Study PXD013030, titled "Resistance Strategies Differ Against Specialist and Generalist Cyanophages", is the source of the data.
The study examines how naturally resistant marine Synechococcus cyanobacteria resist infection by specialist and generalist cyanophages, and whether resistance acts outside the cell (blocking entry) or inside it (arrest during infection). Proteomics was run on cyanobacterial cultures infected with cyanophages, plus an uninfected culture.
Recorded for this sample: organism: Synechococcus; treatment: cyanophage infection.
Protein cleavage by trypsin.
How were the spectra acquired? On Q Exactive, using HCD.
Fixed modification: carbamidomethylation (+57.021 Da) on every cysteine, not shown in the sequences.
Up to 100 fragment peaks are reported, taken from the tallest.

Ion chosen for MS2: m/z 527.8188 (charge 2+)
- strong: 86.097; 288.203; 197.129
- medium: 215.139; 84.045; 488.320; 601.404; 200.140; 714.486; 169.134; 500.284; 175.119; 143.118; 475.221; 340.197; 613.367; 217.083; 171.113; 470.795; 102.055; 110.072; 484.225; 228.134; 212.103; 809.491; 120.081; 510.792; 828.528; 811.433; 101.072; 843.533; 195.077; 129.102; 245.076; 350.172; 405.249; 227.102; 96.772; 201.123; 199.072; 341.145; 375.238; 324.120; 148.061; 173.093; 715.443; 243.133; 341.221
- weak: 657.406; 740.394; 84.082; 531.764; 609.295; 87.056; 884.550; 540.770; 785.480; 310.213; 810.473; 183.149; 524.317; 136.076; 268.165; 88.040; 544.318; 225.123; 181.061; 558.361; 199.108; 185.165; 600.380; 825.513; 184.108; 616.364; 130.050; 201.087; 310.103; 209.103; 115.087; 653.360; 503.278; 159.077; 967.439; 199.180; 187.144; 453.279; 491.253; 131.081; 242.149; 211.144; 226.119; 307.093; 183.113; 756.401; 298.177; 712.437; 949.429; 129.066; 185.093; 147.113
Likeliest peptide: NPELILTVR [90%]; or NPELIITVR [10%]
Formula: C47H83N13O14; Explained intensity: 30%
Annotated peaks (top candidate):
86.10 immonium L/I
84.05 immonium E-H2O
488.32 y4
601.40 y5
714.49 y6
175.12 y1
470.80 y8^2
102.06 immonium E
212.10 b2
843.53 y7
195.08 b2-NH3
341.15 b3
375.24 y3
324.12 b3-NH3
87.06 a1
825.51 y7-H2O
184.11 a2